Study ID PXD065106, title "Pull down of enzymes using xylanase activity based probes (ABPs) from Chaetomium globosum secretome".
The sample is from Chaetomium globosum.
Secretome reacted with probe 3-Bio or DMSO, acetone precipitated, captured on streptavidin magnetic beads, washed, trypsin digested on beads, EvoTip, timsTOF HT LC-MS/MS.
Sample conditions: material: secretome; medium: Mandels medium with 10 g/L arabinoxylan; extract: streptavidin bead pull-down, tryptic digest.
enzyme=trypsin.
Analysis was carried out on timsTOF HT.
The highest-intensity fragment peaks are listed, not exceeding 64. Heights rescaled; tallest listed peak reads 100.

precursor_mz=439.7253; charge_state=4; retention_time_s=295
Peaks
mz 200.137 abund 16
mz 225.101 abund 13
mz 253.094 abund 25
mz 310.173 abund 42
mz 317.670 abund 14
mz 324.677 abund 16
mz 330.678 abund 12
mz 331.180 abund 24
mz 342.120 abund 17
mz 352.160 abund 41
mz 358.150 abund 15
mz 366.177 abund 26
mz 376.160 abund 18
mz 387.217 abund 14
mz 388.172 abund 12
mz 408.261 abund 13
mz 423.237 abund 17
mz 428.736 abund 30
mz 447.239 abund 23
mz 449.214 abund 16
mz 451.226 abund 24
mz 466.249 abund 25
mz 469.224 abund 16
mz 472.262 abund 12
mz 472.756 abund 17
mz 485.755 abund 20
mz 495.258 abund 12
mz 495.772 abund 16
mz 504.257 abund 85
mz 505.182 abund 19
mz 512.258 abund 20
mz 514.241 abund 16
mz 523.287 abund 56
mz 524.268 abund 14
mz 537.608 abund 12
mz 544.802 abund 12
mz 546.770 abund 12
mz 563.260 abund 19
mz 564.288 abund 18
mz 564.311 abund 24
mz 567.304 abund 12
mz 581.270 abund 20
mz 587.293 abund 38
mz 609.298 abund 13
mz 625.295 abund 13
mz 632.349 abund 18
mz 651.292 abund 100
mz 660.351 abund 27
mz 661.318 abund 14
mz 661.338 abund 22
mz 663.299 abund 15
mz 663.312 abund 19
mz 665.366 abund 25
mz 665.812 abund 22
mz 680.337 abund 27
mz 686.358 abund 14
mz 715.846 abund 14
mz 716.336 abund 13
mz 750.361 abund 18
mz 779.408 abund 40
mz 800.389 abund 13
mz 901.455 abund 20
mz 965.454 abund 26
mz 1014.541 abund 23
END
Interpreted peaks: a2 at 200.14; y2 at 310.17; b6-H2O++ at 330.68; int VDH at 352.16; int GHY at 358.15; int DHI at 366.18; b7-H2O++ at 387.22; b4-H2O at 408.26; y3 at 447.24; b9-NH3++ at 495.26; y4 at 504.26; b5-H2O at 523.29; b5-NH3 at 524.27; y5-CH4SO at 587.29; y5 at 651.29; b6-H2O at 660.35; b6-NH3 at 661.34; y11++ at 665.81; y6-CH4SO at 686.36; y6 at 750.36; y8-CH4SO at 901.46; y8 at 965.45; y9-CH4SO at 1014.54
Candidate peptides: {"QVVVDHITNVM[Oxidation]GHYK": 0.99}
Molecular formula: C77H122N22O23S
Error: -3.0 ppm
Matched intensity: 48%
Backbone bonds with an ion: 7 of 14
Taxon: Chaetomium globosum
Neutral mass: 1754.872 Da
Order not shown by the fragments: Q1-V4, D5-I7, T8-N9, Y14-K15